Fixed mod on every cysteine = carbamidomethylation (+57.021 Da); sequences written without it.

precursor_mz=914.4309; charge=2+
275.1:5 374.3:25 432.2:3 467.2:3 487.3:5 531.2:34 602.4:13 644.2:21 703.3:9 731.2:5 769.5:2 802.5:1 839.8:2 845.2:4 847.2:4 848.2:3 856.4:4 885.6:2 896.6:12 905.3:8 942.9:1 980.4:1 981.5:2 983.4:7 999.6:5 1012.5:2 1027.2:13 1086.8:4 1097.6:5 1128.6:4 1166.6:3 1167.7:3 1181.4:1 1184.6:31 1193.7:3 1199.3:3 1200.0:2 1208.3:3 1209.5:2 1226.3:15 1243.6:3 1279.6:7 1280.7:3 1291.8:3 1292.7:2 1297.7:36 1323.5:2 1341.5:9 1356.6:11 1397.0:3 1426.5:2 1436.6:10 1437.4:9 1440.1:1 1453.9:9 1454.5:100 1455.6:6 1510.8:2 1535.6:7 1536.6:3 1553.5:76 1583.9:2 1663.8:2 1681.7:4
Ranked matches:
1. [Acetyl]-MSLIDTEQWYSREK, 0.90
Modifications: acetylation on the N-terminus | Chemical formula: C80H122N20O27S | Monoisotopic mass: 1826.8509 Da | Bonds covered: 6 of 13 | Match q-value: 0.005 | Neutral mass: 1826.847 Da
Ions assigned:
275.1 5 n/a
374.3 25 b3+
432.2 3 y3+
467.2 3 n/a
487.3 5 b4+
531.2 34 n/a
602.4 13 b5+
644.2 21 n/a
703.3 9 b6+
731.2 5 n/a
769.5 2 n/a
802.5 1 n/a
839.8 2 n/a
845.2 4 n/a
847.2 4 n/a
848.2 3 n/a
856.4 4 n/a
885.6 2 n/a
896.6 12 n/a
905.3 8 precursor-H2O++
942.9 1 n/a
980.4 1 n/a
981.5 2 n/a
983.4 7 n/a
999.6 5 n/a
1012.5 2 n/a
1027.2 13 n/a
1086.8 4 n/a
1097.6 5 n/a
1128.6 4 b9-H2O+
1166.6 3 n/a
1167.7 3 n/a
1181.4 1 n/a
1184.6 31 n/a
1193.7 3 n/a
1199.3 3 n/a
1200.0 2 n/a
1208.3 3 n/a
1209.5 2 n/a
1226.3 15 y9+
1243.6 3 n/a
1279.6 7 n/a
1280.7 3 n/a
1291.8 3 n/a
1292.7 2 n/a
1297.7 36 n/a
1323.5 2 y10-H2O+
1341.5 9 y10+
1356.6 11 n/a
1397.0 3 n/a
1426.5 2 n/a
1436.6 10 y11-H2O+
1437.4 9 y11-H2O+ M+1
1440.1 1 n/a
1453.9 9 n/a
1454.5 100 y11+
1455.6 6 y11+ M+1
1510.8 2 n/a
1535.6 7 b12-NH3+
1536.6 3 b12-NH3+ M+1
1553.5 76 n/a
1583.9 2 n/a
1663.8 2 n/a
1681.7 4 b13+

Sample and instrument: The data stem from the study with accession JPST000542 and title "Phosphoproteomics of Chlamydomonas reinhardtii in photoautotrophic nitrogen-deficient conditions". Conditions of this sample: organism: Chlamydomonas reinhardtii; material: cells; genotype: wild type; medium: photoautotrophic, nitrogen-deficient, air with 5% CO2. The protein sample was treated with trypsin for digestion. Spectra were acquired on LTQ Orbitrap. The fragment scans are low resolution (about ±0.5 m/z).